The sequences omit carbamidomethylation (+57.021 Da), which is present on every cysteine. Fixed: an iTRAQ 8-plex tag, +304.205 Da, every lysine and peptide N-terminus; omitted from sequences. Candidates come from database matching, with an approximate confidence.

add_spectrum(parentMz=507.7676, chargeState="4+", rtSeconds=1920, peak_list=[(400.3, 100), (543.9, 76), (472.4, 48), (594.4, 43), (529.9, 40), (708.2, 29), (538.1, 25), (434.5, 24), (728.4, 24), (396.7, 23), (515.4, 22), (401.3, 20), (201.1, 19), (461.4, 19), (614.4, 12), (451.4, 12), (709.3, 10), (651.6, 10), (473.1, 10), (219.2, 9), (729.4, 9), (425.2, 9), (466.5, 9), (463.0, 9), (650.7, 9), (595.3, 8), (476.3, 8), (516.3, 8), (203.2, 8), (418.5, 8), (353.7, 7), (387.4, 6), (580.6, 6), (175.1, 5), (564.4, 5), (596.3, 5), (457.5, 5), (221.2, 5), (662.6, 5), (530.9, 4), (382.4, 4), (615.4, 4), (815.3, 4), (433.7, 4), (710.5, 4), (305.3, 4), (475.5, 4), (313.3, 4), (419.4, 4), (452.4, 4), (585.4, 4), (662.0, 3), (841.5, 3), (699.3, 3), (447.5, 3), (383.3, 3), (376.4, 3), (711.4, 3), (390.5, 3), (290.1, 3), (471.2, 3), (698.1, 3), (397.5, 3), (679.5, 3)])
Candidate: SRFPEHELNVDPQR, 0.99
Modified residues: only the fixed ones | Elemental formula: C81[13C]7H138N27[15N]O27 | Calculated mass: 2027.0491 Da | Error: -3.9 ppm | Explained intensity: 65% | Backbone bonds with an ion: 8 of 13 | Protein: Hypoxia up-regulated protein 1 (Hyou1, Q63617) | Protein positions: 118-131 | Measured neutral mass: 2027.041 Da | Residues whose order the peaks leave open: S1-E5, P12-Q13
Fragment matches:
175.1	y1
396.7	b4^2 or b7^3
400.3	y3
401.3	y3 M+1
434.5	b8^3
461.4	b5^2
472.4	b9^3
515.4	y4
516.3	y4 M+1
529.9	b6^2
543.9	b11^3
594.4	b7^2
614.4	y5
615.4	y5 M+1
650.7	b8^2
708.2	b9^2
728.4	y6
729.4	y6 M+1
841.5	y7

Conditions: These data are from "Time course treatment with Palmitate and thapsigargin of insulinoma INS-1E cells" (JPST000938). The origin of the sample is Rattus rattus. Sample conditions: material: INS-1E insulinoma cells; strain: INS-1E. Digestion protease: trypsin. Mass spectrometer LTQ Orbitrap Velos, fragmentation CID. MS2 resolution: low (0.5 m/z tolerance).